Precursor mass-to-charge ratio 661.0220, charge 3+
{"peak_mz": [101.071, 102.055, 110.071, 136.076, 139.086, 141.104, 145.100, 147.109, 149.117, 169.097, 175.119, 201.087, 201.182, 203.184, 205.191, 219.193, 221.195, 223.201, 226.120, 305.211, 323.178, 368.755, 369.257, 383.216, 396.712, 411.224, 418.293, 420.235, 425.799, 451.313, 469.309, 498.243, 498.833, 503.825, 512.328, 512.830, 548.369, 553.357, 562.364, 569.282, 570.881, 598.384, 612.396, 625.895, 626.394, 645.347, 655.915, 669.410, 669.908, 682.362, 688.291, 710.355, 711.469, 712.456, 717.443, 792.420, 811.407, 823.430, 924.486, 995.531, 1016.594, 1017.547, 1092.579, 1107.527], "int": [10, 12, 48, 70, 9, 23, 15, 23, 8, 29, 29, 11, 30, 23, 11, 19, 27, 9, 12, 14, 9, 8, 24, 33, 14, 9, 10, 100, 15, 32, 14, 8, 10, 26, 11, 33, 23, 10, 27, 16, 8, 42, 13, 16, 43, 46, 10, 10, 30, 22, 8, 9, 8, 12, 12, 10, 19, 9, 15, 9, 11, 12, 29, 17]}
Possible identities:
#1 (itraq8)-DPQFAEDYIFK(itraq8)	99%
Mods: an iTRAQ 8-plex tag on the N-terminus and an iTRAQ 8-plex tag on K11
Formula: C79[13C]14H137N19[15N]2O26
Theoretical neutral mass: 1980.0454 Da
Precursor mass error: -0.6 ppm
Explained intensity: 29%
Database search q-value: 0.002
Order not shown by the fragments: P2-Q3, A5-D7
Ion assignments:
  101.07 Q immonium
  102.06 E immonium
  136.08 Y immonium
  305.21 cleaved tag
  420.24 b1
  451.31 y1
  598.38 y2
  645.35 b3
  688.29 internal-PQFAED
  711.47 y3
  792.42 b4
  1107.53 b7

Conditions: The analysed material came from Capra hircus. Sample conditions: strain: Anhui white goat; material: ovary; itraq mix: prepubertal and pubertal ovaries. Proteolysis was carried out with trypsin. Source instrument: Q Exactive HF.